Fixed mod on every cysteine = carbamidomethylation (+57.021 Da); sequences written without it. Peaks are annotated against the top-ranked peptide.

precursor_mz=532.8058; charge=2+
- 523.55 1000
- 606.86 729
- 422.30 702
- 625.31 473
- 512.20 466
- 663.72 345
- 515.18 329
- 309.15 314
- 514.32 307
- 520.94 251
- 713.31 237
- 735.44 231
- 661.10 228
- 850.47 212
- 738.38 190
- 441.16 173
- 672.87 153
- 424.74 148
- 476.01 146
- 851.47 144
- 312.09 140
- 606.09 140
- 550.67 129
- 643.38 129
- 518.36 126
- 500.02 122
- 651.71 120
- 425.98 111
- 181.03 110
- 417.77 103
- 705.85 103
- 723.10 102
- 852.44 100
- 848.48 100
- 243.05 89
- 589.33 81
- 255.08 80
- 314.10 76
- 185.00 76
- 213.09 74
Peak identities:
ion	m/z
y1	181.03
y2	309.15
y3	422.30
y6	735.44
y7	848.48
y7²⁺	424.74
b6	643.38
y4-NH3	518.36
y5-NH3	589.33
b3-H2O	312.09
b4-H2O	441.16
b5-H2O	512.20
b6-H2O	625.31
b7-H2O	738.38
parent-H2O²⁺	523.55
Leading candidate: ESLEALLQR[Label:13C(6)] - 0.99
Modified residues: a heavy SILAC label on R9
Theoretical neutral mass: 1063.5969 Da
Precursor error: +0.1 ppm
Backbone bonds with an ion: 5 of 8
Protein's organism: Homo sapiens
Observed mass: 1063.597 Da
Residues whose order the peaks leave open: E1-S2, E4-L6

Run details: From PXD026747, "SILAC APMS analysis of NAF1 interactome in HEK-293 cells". The origin of the sample is Homo sapiens. Protease for the digest: trypsin. The instrument in this experiment was LTQ Orbitrap Elite. Fragment masses are of low resolution, good to about 0.5 m/z.